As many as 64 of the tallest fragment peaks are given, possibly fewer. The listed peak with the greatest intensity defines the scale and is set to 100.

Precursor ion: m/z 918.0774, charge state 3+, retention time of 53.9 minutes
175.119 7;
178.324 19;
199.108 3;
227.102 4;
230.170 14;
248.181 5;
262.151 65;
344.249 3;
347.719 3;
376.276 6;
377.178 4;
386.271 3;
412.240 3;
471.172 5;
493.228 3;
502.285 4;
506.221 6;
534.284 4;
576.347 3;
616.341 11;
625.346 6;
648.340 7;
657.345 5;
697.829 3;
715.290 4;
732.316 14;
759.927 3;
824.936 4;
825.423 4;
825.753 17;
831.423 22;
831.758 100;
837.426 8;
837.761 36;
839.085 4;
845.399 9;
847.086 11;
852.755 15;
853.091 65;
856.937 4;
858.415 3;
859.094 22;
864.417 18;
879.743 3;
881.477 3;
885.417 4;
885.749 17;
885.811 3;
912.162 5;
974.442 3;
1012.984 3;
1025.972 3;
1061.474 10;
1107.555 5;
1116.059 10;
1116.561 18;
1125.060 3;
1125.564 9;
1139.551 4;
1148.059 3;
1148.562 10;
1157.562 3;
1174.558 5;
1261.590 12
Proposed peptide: (tmt)-RM(ox)S(ph)REPTLDS(ph)ISELPEEDSR - more likely than not, 70%; alternatively (tmt)-RM(ox)S(ph)REPT(ph)LDSISELPEEDSR - less likely, 25%; alternatively (tmt)-RM(ox)SREPT(ph)LDS(ph)ISELPEEDSR - less likely, 5%
Protein's organism: Mus musculus
Measured neutral mass: 2751.210 Da
Interpreted peaks for the leading candidate: 175.119: y_1 | 262.151: y_2 | 377.178: y_3 | 506.221: y_4 | 732.316: y_6 | 845.399: y_7 | 974.442: y_8 | 1061.474: y_9 | 1174.558: y_10 | 386.271: b_1 | 493.228: b_5^2 | 715.290: y_6-NH3 | 657.345: b_9-H3PO4^2 | 885.417: prec-H3PO4^3 | 471.172: int PEED | 230.170: whole tag

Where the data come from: Derived from Mus musculus. Experimental condition: strain: C57BL/6J; material: quadriceps muscle; extract: TiO2 phosphopeptide enrichment (acetyl-lysine flow-through); sex: male; mixed groups: young, aged, aged + Corylin, pooled reference. Digested with trypsin. Mass spectrometer used: Orbitrap Fusion Lumos.